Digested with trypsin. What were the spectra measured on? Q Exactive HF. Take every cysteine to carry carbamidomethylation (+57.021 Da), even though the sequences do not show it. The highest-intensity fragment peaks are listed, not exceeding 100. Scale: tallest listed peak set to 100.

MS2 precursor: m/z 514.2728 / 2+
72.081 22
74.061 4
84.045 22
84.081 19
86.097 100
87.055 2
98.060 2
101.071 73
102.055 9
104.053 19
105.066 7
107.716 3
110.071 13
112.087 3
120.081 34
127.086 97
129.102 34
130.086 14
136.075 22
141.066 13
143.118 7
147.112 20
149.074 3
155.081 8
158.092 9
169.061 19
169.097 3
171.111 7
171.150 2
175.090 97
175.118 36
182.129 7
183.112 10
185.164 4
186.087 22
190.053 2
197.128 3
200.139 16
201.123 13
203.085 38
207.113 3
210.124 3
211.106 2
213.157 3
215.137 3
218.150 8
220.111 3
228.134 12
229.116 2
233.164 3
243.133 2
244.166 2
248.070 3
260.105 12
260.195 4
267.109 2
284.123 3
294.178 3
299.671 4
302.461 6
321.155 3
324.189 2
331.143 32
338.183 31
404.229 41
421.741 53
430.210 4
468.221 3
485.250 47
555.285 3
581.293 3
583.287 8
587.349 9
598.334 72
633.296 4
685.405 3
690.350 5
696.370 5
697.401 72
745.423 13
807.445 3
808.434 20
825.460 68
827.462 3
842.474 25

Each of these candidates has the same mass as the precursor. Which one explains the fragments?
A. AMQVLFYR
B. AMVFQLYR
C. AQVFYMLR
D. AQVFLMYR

Answer: A

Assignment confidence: confident
Ion assignments: Imm-V at 72.081; Imm-Q-NH3 at 84.045; Imm-L/I at 86.097; Imm-Q at 101.071; Imm-M at 104.053; Imm-R-NH3 at 112.087; Imm-F at 120.081; Imm-Y at 136.075; y1-NH3 at 158.092; a2 at 175.090; y1 at 175.118; internal VL-CO at 185.164; internal QV-CO at 200.139; b2 at 203.085; internal VL at 213.157; internal QV at 228.134; internal MQ at 260.105; y4++ at 299.671; y2-NH3 at 321.155; b3 at 331.143; y2 at 338.183; b4 at 430.210; y3-NH3 at 468.221; y3 at 485.250; y4 at 598.334; y5 at 697.401; y6-NH3 at 808.434; y6 at 825.460